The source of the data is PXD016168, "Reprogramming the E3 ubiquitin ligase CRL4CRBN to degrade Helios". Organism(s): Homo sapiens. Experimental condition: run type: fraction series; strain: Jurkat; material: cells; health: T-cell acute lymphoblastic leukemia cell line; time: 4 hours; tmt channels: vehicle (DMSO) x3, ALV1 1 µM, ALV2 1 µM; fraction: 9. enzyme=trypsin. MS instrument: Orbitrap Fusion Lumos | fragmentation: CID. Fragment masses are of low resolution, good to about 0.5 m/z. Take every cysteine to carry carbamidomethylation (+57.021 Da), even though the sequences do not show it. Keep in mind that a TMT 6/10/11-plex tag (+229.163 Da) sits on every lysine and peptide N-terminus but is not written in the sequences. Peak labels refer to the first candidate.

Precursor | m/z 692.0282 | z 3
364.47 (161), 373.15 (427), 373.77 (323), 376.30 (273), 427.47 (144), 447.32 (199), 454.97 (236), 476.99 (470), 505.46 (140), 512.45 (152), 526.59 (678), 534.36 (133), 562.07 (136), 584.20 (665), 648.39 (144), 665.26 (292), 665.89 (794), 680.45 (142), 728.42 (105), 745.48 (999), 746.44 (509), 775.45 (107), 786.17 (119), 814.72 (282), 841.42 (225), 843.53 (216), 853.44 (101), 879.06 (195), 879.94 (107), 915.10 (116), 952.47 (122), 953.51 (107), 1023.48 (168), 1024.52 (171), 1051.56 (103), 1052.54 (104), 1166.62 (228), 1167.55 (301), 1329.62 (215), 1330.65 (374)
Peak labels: y5++ 373.15, y1+ 376.30, b7++ 427.47, y2+ 447.32, y6++ 454.97, b8++ 476.99, b3+ 505.46, y7++ 512.45, b9++ 526.59, y3+ 534.36, y8++ 562.07, b10++ 584.20, y4+ 648.39, b11++ 665.26, y5-NH3+ 728.42, y5+ 745.48, y5+ iso1 746.44, b14++ 814.72, b7+ 853.44, b8+ 952.47, y7+ 1023.48, b9+ 1051.56, b10+ 1166.62, b11+ 1329.62
Sequences that fit:
* AGFSGGM[Oxidation]VVDYPNSAK | 0.99
Molecular formula: C86[13C]8H146N20[15N]2O28S; Precursor error: +1.0 ppm; Explained intensity: 66%; Bonds covered: 10 of 15; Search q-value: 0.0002; From protein: 18S rRNA (guanine-N(7))-methyltransferase (BUD23, O43709); Location: 181-196; Neutral mass: 2073.063 Da